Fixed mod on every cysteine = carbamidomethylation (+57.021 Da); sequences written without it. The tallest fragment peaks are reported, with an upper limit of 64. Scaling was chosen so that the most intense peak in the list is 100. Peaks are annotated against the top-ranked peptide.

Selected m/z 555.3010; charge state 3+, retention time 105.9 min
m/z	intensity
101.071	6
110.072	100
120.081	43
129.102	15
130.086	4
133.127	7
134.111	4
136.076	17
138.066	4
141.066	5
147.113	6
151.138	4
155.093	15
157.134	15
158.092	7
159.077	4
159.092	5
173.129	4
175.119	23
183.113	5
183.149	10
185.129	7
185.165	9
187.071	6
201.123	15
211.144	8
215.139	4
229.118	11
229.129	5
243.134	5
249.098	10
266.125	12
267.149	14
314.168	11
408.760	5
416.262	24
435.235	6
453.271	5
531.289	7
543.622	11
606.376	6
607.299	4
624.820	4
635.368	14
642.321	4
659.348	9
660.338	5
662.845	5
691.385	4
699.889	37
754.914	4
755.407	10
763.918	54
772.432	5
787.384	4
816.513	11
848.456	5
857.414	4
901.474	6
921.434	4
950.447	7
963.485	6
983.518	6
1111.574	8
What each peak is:
101.071: imm. Q
110.072: imm. H
158.092: y1-NH3
159.077: DA-CO internal
175.119: y1
187.071: DA internal
201.123: EV-CO internal
215.139: EI-CO internal
229.118: EV internal
229.129: y2-NH3
243.134: EI internal
249.098: b2-NH3
266.125: b2
416.262: y4
531.289: y5
624.820: b10²⁺
635.368: y11²⁺
642.321: y6-NH3
659.348: y6
660.338: b11²⁺
699.889: y12²⁺
754.914: y13-H2O²⁺
755.407: y7-NH3
763.918: y13²⁺
772.432: y7
901.474: y8
Call: HQEVLREIQDAVAR (0.99)
PTMs: none | Formula: C70H118N24O23 | Theoretical neutral mass: 1662.8802 Da | Mass error: +0.6 ppm | Explained intensity: 56% | Backbone bonds with an ion: 10 of 13 | Precursor neutral mass: 1662.881 Da

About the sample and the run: Sample species: Homo sapiens. Proteins were cut into peptides with trypsin. Note that fragmentation was by HCD.